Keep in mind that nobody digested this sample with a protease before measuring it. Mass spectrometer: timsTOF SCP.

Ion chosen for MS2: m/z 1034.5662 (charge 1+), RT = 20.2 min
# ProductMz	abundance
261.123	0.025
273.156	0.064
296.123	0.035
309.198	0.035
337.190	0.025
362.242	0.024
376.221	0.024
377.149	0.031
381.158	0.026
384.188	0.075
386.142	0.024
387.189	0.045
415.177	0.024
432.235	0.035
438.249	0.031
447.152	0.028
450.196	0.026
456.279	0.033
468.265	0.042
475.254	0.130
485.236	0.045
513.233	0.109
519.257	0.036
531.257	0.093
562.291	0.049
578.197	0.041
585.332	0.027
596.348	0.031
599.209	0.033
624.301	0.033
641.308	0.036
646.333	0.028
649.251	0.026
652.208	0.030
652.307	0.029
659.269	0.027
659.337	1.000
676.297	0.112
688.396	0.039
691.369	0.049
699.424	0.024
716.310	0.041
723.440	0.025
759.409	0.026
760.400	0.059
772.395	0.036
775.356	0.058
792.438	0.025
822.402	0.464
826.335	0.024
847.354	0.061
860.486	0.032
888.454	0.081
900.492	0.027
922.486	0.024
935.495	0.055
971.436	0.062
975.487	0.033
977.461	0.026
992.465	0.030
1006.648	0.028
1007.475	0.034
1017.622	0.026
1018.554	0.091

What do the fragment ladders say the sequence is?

The uncharged mass of the precursor at m/z 1034.5662 (1+) is 1033.559 Da.

y series, C-terminal end first, starting from the mass of water plus a proton (19.018):
y? 475.254: +456.236 = residues not identified by this step
y? 562.291: +87.037 = S
y? 659.337: +97.046 = P
y? 822.402: +163.065 = Y
y? 935.495: +113.093 = L/I
Mass difference, last y ion to MH+: 99.07 = V

b fragments, read from the N-terminus, starting with one proton (1.007):
b? 376.221: +375.214 = residues not identified by this step
b? 759.409: +383.188 = residues not identified by this step
b? 888.454: +129.045 = E
MH+ minus water minus the last b ion: 128.10 = K

Across the two ladders, b 759.409 to the complement of y 475.254: 199.09 = a gap consistent with A + Q

That gives VLYPS[199.09 Da]EK; these steps do not settle the rest. I and L are not distinguished.

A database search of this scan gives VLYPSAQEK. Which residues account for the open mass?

Gap 199.09 -> AQ (199.096)
The whole peptide comes to 1033.544 Da, against 1033.559 measured.

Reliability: 0.99
What each peak is:
261.12 YP internal
376.22 b3
384.19 PSAQ internal
475.25 y4
513.23 PSAQE internal
562.29 y5
659.34 y6
759.41 b7
822.40 y7
888.45 b8
935.50 y8